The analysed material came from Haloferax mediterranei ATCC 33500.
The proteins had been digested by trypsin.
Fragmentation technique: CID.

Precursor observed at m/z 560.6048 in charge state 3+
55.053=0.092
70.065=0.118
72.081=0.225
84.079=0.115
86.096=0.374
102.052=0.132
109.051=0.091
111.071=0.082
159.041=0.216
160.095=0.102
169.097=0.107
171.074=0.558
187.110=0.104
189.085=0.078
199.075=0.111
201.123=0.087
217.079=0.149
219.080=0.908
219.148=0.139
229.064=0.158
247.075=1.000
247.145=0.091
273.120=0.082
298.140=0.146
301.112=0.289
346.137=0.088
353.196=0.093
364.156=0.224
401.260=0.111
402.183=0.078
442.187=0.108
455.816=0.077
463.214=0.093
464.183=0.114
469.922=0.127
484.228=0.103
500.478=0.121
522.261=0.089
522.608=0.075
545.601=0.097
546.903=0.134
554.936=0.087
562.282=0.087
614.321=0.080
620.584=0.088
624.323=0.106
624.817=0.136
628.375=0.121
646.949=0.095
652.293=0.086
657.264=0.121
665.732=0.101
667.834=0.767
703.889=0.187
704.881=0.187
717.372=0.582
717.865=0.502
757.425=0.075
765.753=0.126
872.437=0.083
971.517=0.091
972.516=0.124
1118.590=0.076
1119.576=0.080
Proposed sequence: DMVSEFVDEEVKPR [confident]
Modifications: none; Chemical formula: C72H114N18O26S; Precursor error: +3.2 ppm; Matched intensity: 41%; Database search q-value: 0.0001; Protein's organism: Haloferax mediterranei; Order not fixed by the main ion series: E10-R14
Annotated peaks: 628.375 [y5]; 757.425 [y6 +E]; 872.437 [y7 +D]; 971.517 [y8 +V]; 1118.590 [y9 +F]; 624.323 [y10(2+) +E]; 667.834 [y11(2+) +S]; 717.372 [y12(2+) +V]; 522.261 [y13(3+) +M]; 247.075 [b2 +DM]; 346.137 [b3 +V]; 229.064 [b2-18]; 219.080 [a2]; 554.936 [prec-17(3+)]; 70.065 [imm P]; 72.081 [imm V]